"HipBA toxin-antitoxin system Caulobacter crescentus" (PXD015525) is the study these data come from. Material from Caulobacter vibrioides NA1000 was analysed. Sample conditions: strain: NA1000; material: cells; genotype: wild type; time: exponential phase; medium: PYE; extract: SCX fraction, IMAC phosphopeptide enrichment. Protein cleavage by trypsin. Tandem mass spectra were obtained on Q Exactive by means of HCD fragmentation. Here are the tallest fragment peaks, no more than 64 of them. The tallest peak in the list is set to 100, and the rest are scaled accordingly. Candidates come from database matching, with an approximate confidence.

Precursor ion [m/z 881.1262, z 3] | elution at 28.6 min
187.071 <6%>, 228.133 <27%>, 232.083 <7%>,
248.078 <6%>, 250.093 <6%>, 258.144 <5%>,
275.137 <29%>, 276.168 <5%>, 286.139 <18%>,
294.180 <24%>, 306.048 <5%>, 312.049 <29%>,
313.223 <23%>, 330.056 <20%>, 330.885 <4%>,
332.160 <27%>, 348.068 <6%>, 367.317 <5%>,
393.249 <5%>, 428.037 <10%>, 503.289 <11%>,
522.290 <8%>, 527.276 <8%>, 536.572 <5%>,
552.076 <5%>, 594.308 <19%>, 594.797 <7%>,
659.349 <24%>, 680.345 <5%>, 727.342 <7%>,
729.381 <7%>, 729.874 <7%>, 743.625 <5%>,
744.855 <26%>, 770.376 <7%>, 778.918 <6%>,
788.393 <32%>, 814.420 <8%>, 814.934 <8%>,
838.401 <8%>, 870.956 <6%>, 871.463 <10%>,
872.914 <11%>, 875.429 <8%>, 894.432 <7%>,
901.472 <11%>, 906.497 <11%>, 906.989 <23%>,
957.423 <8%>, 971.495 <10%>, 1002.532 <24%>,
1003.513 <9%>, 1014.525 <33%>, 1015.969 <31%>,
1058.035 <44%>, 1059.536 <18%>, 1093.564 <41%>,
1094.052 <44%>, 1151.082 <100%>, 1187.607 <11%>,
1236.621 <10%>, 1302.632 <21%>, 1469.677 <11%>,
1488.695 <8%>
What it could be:
1) GLGIDASSEALAVARENAANLDLNTR (prob. 0.90)
Modifications: none
Molecular formula: C109H185N35O41
Monoisotopic mass: 2640.3467 Da
Intensity explained: 35%
From protein: Release factor glutamine methyltransferase (prmC, Q9A9T7)
Position in protein: 141-166
Ions assigned: b3 228.133 | y2 276.168 | internal GID 286.139 | y4 503.289 | b6 527.276 | y13++ 729.381 | y14++ 778.918 | y15++ 814.420 | y16++ 870.956 | y16++ M+1 871.463 | y17++ 906.497 | b21-H2O++ 1003.513 | b11 1014.525 | y20++ 1058.035 | y21++ 1093.564 | y22++ 1151.082